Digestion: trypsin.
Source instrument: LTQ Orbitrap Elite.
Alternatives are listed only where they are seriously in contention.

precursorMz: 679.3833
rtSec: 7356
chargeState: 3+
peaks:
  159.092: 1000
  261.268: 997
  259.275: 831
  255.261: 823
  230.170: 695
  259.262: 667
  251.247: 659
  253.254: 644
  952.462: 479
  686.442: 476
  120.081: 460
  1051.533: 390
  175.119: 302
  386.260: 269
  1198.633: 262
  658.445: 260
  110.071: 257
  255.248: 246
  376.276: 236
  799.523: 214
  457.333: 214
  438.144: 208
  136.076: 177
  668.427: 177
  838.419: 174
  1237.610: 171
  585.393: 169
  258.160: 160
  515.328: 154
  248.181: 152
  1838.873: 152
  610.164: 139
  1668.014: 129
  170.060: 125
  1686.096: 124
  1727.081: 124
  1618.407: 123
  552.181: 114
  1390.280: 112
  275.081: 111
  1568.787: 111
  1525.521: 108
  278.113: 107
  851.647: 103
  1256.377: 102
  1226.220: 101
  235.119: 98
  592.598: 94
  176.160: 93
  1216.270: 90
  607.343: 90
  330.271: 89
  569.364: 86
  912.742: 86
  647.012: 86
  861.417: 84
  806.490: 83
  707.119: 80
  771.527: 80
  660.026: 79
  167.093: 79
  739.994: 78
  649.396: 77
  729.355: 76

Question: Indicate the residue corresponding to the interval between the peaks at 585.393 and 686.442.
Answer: The step is 101.049; threonine (T) has residue mass 101.048 and matches it.

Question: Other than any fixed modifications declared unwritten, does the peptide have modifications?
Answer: Yes. Modification(s): a TMT 6/10/11-plex tag on K2 and carbamidomethylation on C10.

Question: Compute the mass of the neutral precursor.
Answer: From (m/z − 1.00728) × 3 we get 2035.128 Da.

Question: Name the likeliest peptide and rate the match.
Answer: VK[TMT6plex]AGTIWVNC[Carbamidomethyl]YNILR 0.99

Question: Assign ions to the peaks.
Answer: 175.119 y1 +R, 515.328 y4 +NIL, 838.419 y6 +C[Carbamidomethyl]Y, 952.462 y7 +N, 1051.533 y8 +V, 1237.610 y9 +W, 457.333 b2 +VK[TMT6plex], 585.393 b4 +AG, 686.442 b5 +T, 799.523 b6 +I, 668.427 b5-H2O, 658.445 a5, 771.527 a6, 438.144 internal-NC[Carbamidomethyl]Y, 136.076 immonium Y, 159.092 immonium W, 230.170 whole tag

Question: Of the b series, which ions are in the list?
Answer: b2, b4, b5 and b6.

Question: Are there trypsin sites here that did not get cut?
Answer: After K2; 1 in total.